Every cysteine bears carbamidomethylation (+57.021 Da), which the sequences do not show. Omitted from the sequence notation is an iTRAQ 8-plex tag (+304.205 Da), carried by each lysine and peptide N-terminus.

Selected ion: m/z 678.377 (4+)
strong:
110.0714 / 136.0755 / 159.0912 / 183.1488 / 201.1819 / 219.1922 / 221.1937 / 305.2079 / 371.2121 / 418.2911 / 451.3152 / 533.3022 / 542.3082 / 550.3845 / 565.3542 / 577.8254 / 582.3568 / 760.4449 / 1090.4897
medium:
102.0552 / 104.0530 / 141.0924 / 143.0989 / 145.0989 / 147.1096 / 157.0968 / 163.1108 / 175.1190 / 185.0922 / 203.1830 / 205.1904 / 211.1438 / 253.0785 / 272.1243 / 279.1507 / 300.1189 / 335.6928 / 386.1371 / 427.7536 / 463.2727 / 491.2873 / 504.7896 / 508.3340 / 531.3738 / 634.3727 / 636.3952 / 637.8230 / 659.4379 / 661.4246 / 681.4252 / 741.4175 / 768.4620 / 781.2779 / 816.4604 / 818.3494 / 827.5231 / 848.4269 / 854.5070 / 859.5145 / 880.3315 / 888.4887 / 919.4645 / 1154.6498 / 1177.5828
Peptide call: HDIAIATGAIVFNDEASMVK 0.99
PTMs: only the fixed ones
Cleavages seen: 12 of 19
Organism: Penaeus vannamei
Precursor neutral mass: 2709.479 Da
Order taken from the database: H1-D2, T7-G8, V11-A16
Assignments: 102.0552 imm(E), 104.0530 imm(M), 110.0714 imm(H), 279.1507 b2(2+), 335.6928 b3(2+), 371.2121 b4(2+), 427.7536 b5(2+), 451.3152 y1, 463.2727 b6(2+), 504.7896 b7-H2O(2+), 533.3022 b8-H2O(2+), 542.3082 b8(2+), 550.3845 y2, 577.8254 b9(2+), 634.3727 b10(2+), 681.4252 y3, 741.4175 b4, 768.4620 y4, 854.5070 b5, 1154.6498 b9

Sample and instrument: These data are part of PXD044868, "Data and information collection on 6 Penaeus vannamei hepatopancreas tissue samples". The specimen is from Penaeus vannamei. Sample details: material: hepatopancreas; treatment: white spot syndrome virus infection; time: 12 h post infection. Digestion: trypsin. The instrument was Q Exactive HF.